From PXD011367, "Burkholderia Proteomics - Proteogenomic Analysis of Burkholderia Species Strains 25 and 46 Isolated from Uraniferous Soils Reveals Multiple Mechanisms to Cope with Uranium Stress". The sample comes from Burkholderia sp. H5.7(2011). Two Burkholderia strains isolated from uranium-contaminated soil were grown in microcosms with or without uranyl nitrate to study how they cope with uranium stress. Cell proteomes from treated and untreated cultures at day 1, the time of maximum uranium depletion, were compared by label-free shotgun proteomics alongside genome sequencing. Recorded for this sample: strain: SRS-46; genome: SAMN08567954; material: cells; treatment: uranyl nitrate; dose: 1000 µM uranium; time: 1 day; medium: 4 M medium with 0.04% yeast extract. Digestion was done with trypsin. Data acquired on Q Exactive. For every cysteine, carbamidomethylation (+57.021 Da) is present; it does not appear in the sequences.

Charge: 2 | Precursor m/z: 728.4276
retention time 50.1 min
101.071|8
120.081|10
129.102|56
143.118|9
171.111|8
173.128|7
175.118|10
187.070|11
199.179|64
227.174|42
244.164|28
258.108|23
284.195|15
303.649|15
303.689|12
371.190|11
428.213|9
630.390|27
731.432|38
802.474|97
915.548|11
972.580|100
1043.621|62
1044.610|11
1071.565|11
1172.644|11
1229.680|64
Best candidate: LLGEAGIATAIITGR
Confidence: very strong, 99%
Runners-up: none
Mods: none
Theoretical neutral mass: 1454.8457 Da
Share of listed intensity explained: 78%
Backbone bonds with an ion: 9 of 14
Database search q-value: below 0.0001
Order not fixed by the main ion series: A10-G14
Peak identities: y1 175.12; y6 630.39; y7 731.43; y8 802.47; y9 915.55; y10 972.58; y11 1043.62; y12 1172.64; y13 1229.68; b2 227.17; b3 284.20; a2 199.18; internal LG-CO 143.12; internal LG 171.11; internal GE 187.07; internal GEA 258.11; internal LGEA 371.19